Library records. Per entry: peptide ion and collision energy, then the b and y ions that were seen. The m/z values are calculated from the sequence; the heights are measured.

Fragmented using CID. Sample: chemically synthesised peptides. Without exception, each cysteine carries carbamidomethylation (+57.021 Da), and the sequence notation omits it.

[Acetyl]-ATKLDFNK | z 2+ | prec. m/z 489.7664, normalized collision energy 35
147.113	6	y1
215.103	2	b2
261.156	8	y2
262.129	3	y4²⁺
343.198	7	b3
382.719	22	y6²⁺
408.224	96	y3
433.243	68	y7²⁺
456.282	17	b4
523.251	42	y4
571.309	90	b5
636.335	100	y5
718.377	7	b6
764.430	15	y6
832.420	8	b7
865.478	5	y7

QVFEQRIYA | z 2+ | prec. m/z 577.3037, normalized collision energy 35
228.134	17	b2
253.118	70	y2
261.655	3	y4²⁺
366.202	6	y3
375.203	12	b3
390.206	5	y6²⁺
394.706	6	b6²⁺
451.248	26	b7²⁺
463.740	26	y7²⁺
504.245	11	b4
513.274	11	y8²⁺
522.303	32	y4
532.780	100	b8²⁺
632.304	5	b5
650.362	32	y5
779.405	27	y6
788.405	6	b6
901.489	55	b7
926.473	70	y7

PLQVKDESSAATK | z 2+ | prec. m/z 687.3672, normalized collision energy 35
248.160	29	y2
319.198	18	y3
339.203	35	b3
390.235	12	y4
438.271	18	b4
477.267	12	y5
564.299	53	y6
566.366	29	b5
582.299	6	y11²⁺
614.314	29	b12²⁺
638.841	12	y12²⁺
681.393	35	b6
693.341	29	y7
808.368	76	y8
810.436	29	b7
897.468	6	b8
984.500	12	b9
1035.532	100	y10
1055.537	24	b10
1126.574	59	b11
1227.622	47	b12

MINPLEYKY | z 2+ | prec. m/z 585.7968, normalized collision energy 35
182.081	33	y1
245.132	27	b2
310.176	19	y2
358.187	4	y5²⁺
359.175	32	b3
406.713	10	y6²⁺
456.228	8	b4
463.735	23	y7²⁺
473.239	33	y3
495.260	90	b8²⁺
520.277	7	y8²⁺
569.312	48	b5
602.282	9	y4
698.354	18	b6
715.366	5	y5
812.419	69	y6
861.417	19	b7
926.462	100	y7
989.512	46	b8

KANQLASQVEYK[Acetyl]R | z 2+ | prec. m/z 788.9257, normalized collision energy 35
314.182	4	b3
345.224	5	y2
357.201	2	b7²⁺
432.732	1	y6²⁺
442.241	2	b4
476.248	1	y7²⁺
508.288	32	y3
511.767	3	y8²⁺
555.325	10	b5
568.309	1	y9²⁺
626.362	15	b6
632.338	2	y10²⁺
637.330	31	y4
689.360	2	y11²⁺
713.394	13	b7
724.878	3	y12²⁺
736.399	27	y5
841.453	9	b8
864.457	15	y6
940.521	12	b9
951.489	73	y7
1022.527	100	y8
1069.564	19	b10
1135.611	40	y9
1232.627	5	b11
1263.669	10	y10
1377.712	13	y11
1402.733	9	b12
1448.749	16	y12